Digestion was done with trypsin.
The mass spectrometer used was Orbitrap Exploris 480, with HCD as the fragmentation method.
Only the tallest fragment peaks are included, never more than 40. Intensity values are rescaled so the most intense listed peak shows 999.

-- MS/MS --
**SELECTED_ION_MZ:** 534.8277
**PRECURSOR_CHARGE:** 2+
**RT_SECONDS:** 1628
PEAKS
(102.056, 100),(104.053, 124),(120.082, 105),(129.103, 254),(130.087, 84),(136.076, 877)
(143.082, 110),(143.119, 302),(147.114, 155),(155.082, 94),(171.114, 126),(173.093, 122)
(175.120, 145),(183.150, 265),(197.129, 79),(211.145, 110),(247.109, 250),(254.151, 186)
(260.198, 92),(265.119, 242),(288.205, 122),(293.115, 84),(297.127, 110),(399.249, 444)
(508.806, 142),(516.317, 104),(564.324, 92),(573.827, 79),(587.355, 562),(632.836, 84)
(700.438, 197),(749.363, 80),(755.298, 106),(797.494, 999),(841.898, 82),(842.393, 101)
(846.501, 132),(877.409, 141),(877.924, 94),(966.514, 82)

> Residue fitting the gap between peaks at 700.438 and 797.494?
Difference 97.056, in line with proline (P) (residue mass 97.053).

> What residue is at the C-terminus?
R (arginine).

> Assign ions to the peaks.
102.056 [Imm-E]; 155.082 [b2-H2O]; 173.093 [b2]; 175.120 [y1]; 254.151 [b3-H2O]; 288.205 [y2]; 399.249 [y7²⁺]; 516.317 [y4]; 587.355 [y5]; 700.438 [y6]; 797.494 [y7]

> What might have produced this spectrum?
1. ATVPIAVEIR: near certain, 99%

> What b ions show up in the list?
b2.

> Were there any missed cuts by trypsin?
None.